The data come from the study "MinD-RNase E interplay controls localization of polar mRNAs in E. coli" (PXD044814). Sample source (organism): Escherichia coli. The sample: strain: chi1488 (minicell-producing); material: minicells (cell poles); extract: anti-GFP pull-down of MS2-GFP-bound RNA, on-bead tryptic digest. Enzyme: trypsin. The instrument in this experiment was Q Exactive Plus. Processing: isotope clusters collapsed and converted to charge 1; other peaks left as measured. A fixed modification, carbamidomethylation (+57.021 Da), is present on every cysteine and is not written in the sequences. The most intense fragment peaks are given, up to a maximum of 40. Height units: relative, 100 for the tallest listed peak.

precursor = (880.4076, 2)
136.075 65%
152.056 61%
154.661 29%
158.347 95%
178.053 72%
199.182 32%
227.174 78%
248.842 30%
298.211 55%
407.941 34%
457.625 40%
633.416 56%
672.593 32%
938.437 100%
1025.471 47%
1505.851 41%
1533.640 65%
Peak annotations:
y7: 938.437
y8: 1025.471
y12: 1533.640
b2: 227.174
b3: 298.211
a2: 199.182
immonium Y: 136.075
Best hit: LLAYNCSPSFNW[Dioxidation]QK
ID confidence: unlikely, 35%
Also possible: none found
Measured neutral mass: 1758.801 Da